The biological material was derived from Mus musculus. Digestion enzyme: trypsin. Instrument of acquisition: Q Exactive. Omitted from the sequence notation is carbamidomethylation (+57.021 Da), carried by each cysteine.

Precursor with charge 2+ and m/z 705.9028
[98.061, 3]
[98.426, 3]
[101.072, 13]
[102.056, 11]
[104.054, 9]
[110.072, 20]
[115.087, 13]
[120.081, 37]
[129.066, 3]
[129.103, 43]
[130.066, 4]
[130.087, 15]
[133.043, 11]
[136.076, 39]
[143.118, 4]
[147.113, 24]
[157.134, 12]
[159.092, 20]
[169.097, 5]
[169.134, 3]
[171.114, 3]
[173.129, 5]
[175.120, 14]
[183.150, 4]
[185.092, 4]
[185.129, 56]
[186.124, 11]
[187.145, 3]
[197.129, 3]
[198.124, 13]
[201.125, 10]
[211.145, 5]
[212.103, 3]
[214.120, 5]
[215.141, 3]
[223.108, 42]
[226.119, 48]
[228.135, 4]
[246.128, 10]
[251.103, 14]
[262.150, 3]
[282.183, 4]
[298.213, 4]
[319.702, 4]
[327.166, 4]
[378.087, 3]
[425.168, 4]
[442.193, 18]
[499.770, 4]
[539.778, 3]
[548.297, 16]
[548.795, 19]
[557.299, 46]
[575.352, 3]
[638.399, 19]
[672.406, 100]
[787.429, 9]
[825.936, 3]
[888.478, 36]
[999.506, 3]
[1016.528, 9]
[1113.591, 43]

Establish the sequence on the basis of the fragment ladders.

The precursor appears at m/z 705.9028 with charge 2+; its neutral mass is 1409.791 Da.

y series (read from the C-terminus; start 19.018, water plus a proton):
y1 175.120: +156.102 = R
y2 262.150: +87.030 = S
y(n) 575.352: +313.202 = a gap, left open
y(n) 672.406: +97.054 = P
y(n) 787.429: +115.023 = D
y(n) 888.478: +101.049 = T
y(n) 1016.528: +128.050 = Q
y(n) 1113.591: +97.063 = P
Subtract the last y ion from the whole peptide (MH+): 297.21 = a gap, left open

b series, reading in from the N-terminus, initial value a proton (1.007):
b2 185.129: +184.122 = possibly A + L/I (order not shown)
b3 298.213: +113.084 = L/I

Together the steps give (184.122 Da)LPQTDP(313.202 Da)SR, with each open stretch written as its mass. L is written for L/I.

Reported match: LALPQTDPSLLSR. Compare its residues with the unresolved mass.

- LA: calculated 184.121, observed 184.122
- SLL: calculated 313.200, observed 313.202
Whole peptide: calculated 1409.788 Da, measured 1409.791.

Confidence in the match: 0.99
Peak labels: 672.41 is y6 | 185.13 is b2 | 226.12 is int PQ | 557.30 is y10++ | 1113.59 is y10 | 888.48 is y8 | 548.80 is y10-NH3++ | 442.19 is int PQTD | 548.30 is y10-H2O++ | 175.12 is y1 | 101.07 is immonium Q | 198.12 is int PQ-CO | 157.13 is a2 | 201.13 is int SL | 1016.53 is y9 | 787.43 is y7 | 173.13 is int SL-CO | 211.15 is int LP | 282.18 is int ALP | 327.17 is int PQT | 499.77 is y9-H2O++ | 298.21 is b3 | 183.15 is int LP-CO | 185.09 is int PS | 999.51 is y9-NH3 | 262.15 is y2 | 575.35 is y5